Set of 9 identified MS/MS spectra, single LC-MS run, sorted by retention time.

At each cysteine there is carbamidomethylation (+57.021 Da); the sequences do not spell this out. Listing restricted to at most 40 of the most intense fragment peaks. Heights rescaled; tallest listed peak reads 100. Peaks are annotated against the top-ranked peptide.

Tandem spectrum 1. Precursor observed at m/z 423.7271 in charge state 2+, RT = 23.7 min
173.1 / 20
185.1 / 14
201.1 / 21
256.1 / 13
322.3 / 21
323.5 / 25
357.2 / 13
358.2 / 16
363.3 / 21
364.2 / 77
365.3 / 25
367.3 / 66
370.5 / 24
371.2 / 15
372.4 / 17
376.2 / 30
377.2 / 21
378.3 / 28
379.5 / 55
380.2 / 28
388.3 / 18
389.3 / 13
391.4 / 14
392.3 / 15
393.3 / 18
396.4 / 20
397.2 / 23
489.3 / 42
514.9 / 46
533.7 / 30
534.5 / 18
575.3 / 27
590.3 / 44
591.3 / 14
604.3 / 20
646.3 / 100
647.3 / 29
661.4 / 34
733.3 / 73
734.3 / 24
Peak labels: 575.3 (y5), 646.3 (y6 +A), 733.3 (y7 +S), 367.3 (y7++), 201.1 (b2 +IS), 173.1 (a2), 647.3 (y6 iso1), 734.3 (y7 iso1)
Rank 1: ISAGHSFK (fairly confident)
PTMs: none; Precursor neutral mass: 845.440 Da

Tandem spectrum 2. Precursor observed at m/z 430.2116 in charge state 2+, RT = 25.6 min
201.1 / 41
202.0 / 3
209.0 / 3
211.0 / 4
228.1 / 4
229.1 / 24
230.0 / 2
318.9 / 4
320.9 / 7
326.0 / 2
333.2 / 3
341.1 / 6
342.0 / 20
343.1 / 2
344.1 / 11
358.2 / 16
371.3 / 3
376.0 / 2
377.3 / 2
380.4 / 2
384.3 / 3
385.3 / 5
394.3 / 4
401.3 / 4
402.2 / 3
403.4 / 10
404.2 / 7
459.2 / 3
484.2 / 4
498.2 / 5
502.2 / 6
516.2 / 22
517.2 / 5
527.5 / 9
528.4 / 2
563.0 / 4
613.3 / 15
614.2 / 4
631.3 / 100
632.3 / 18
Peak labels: 358.2 (y3 +PNK), 459.2 (y4 +T), 516.2 (y5 +G), 631.3 (y6 +D), 229.1 (b2 +DL), 344.1 (b3 +D), 502.2 (b5 +GT), 498.2 (y5-H2O), 613.3 (y6-H2O), 211.0 (b2-H2O), 326.0 (b3-H2O), 484.2 (b5-H2O), 201.1 (a2), 517.2 (y5 iso1), 632.3 (y6 iso1)
Rank 1: DLDGTPNK (confident)
PTMs: none; Precursor neutral mass: 858.409 Da

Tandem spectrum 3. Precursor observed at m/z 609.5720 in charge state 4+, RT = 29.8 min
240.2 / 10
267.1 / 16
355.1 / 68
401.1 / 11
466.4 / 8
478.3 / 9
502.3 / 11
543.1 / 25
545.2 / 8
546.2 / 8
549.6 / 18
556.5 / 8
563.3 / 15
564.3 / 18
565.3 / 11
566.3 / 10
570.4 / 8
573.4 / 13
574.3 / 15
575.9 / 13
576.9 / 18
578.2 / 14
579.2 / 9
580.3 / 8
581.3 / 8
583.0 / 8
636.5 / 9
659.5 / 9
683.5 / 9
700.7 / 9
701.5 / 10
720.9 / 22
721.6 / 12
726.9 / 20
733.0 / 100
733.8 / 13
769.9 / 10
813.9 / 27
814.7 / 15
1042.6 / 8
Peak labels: 502.3 (y4), 701.5 (y6 +AK), 1042.6 (y9 +LEV), 636.5 (y11++ +TK), 813.9 (y14++ +PEE), 543.1 (y14+++), 733.0 (y19+++), 240.2 (b2 +(-17.03)-QK), 466.4 (b4 +PE), 583.0 (b10++), 546.2 (b14+++), 720.9 (b19+++), 563.3 (b5-NH3), 700.7 (y18+++ or y12++)
Rank 1: (-17.03)-QKPENTKPEETKLEVAKPEEK (confident)
PTMs: cyclisation to pyroglutamate on the N-terminus; Precursor neutral mass: 2434.259 Da

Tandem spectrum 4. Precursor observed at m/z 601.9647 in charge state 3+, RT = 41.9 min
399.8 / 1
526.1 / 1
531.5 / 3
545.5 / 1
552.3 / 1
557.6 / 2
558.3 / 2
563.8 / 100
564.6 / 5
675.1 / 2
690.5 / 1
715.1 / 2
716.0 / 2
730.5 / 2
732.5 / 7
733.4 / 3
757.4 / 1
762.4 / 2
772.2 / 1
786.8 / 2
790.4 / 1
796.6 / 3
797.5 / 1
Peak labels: 675.1 (y11++), 732.5 (y12++ +D), 796.6 (y13++ +K), 531.5 (y13+++), 563.8 (y14+++ +P)
Rank 1: DPKDVTKEEYAAFYK (fairly confident)
PTMs: none; Precursor neutral mass: 1802.872 Da

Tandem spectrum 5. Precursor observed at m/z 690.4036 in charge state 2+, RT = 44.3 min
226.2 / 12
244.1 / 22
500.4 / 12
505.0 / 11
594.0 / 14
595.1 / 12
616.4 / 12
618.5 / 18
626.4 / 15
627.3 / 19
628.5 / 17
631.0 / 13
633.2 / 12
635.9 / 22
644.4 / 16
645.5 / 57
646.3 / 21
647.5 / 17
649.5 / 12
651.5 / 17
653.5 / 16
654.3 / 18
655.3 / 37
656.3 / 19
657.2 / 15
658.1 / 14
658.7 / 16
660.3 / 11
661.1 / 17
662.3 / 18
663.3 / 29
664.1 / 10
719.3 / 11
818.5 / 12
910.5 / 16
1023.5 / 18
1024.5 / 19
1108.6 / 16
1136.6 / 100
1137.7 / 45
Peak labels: 244.1 (y2 +PK), 655.3 (b6), 910.5 (b9 +PSA), 1023.5 (b10 +L), 1136.6 (b11 +L), 226.2 (y2-H2O), 627.3 (a6), 656.3 (b6 iso1), 1137.7 (b11 iso1)
Rank 1: RAEQGLPSALLPK (fairly confident)
PTMs: none; Precursor neutral mass: 1378.793 Da

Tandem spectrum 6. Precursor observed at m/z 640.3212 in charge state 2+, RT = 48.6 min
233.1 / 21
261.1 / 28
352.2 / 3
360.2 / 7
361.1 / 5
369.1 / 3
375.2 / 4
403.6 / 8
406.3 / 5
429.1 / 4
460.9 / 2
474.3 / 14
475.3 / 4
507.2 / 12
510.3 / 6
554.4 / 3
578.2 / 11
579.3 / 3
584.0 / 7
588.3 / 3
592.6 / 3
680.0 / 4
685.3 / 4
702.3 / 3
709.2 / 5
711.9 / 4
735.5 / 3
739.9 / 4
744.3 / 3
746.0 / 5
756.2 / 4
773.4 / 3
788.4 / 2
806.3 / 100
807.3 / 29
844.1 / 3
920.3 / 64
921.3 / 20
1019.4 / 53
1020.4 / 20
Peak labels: 406.3 (y4), 507.2 (y5 +T), 578.2 (y6 +A), 709.2 (y7 +M), 806.3 (y8 +P), 403.6 (y8++), 920.3 (y9 +N), 460.9 (y9++), 1019.4 (y10 +V), 510.3 (y10++), 584.0 (y11++ +F), 261.1 (b2 +LF), 360.2 (b3 +V), 474.3 (b4 +N), 702.3 (b6 +PM), 773.4 (b7 +A), 788.4 (y8-H2O), 554.4 (b5-NH3), 685.3 (b6-NH3), 233.1 (a2), 475.3 (b4 iso1), 579.3 (y6 iso1), 807.3 (y8 iso1), 921.3 (y9 iso1), 1020.4 (y10 iso1)
Rank 1: LFVNPMATSDGK (confident)
PTMs: none; Precursor neutral mass: 1278.628 Da

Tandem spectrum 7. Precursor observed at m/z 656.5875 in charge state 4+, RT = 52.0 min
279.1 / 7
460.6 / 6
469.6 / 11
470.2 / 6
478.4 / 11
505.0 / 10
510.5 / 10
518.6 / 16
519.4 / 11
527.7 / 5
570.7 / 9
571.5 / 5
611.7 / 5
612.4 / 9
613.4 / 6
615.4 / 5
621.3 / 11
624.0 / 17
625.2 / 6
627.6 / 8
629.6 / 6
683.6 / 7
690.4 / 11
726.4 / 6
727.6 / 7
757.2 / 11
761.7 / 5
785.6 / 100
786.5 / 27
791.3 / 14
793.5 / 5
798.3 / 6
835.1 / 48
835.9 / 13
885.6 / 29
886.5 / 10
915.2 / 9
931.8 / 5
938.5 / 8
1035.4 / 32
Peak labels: 727.6 (y7), 798.3 (y8 +A), 683.6 (y13++), 757.2 (y14++ +F), 505.0 (y14+++), 785.6 (y15++ +G), 835.1 (y16++ +V), 885.6 (y17++ +T), 612.4 (b6), 726.4 (b7 +N), 478.4 (b9++ +QT), 938.5 (b9-NH3), 621.3 (b12-NH3++ or b12-H2O++)
Rank 1: VRDLGANQTVGFAYVAYATHEAAAK (fairly confident)
PTMs: none; Precursor neutral mass: 2622.321 Da

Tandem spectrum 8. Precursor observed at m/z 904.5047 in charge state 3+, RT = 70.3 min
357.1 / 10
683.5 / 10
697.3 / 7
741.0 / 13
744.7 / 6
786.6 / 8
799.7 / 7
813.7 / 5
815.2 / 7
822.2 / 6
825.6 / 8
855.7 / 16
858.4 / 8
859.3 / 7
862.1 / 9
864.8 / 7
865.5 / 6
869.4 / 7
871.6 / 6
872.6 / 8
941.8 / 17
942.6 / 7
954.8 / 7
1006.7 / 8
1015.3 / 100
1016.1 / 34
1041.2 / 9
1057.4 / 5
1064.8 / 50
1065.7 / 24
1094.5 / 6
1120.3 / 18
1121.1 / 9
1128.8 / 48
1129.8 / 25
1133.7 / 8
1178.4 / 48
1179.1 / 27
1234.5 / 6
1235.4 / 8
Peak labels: 941.8 (y17++), 1015.3 (y18++ +F), 1064.8 (y19++ +V), 1128.8 (y20++ +Q), 1178.4 (y21++ +V), 357.1 (b3 +NEI), 683.5 (b6 +VQV), 813.7 (b15++), 825.6 (y7-H2O)
Rank 1: NEIVQVFTPQAVVISNELLENVKK (fairly confident)
PTMs: none; Precursor neutral mass: 2710.492 Da

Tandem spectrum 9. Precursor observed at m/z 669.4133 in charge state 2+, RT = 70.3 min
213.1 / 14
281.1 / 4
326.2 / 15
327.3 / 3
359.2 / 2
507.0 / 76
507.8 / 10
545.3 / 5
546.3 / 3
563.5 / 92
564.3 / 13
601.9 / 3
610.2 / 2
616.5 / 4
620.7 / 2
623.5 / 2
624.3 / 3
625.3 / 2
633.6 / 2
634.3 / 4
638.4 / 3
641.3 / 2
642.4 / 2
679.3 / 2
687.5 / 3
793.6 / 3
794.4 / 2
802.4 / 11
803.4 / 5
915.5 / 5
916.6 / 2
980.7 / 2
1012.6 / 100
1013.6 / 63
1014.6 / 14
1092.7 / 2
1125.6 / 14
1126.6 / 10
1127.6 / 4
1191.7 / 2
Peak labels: 359.2 (y3 +IVK), 545.3 (y4 +W), 616.5 (y5 +A), 687.5 (y6 +A), 802.4 (y7 +D), 915.5 (y8 +L), 1012.6 (y9 +P), 507.0 (y9++), 1125.6 (y10 +L), 563.5 (y10++), 213.1 (b2 +VL), 326.2 (b3 +L), 793.6 (b8), 1092.7 (b10 +WI), 1191.7 (b11 +V), 634.3 (b6-NH3), 803.4 (y7 iso1), 916.6 (y8 iso1), 1013.6 (y9 iso1), 1126.6 (y10 iso1)
Rank 1: VLLPLDAAWIVK (confident)
PTMs: none; Precursor neutral mass: 1336.812 Da

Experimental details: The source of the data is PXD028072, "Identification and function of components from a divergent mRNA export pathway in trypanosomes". The sample analysed here came from Trypanosoma cruzi Dm28c. Sample conditions: strain: Dm28c; genotype: wild type. Peptides were generated by digestion with trypsin. Measurements were performed with LTQ Orbitrap XL ETD as the instrument. Fragments were measured at unit resolution, so match them within 0.5 m/z.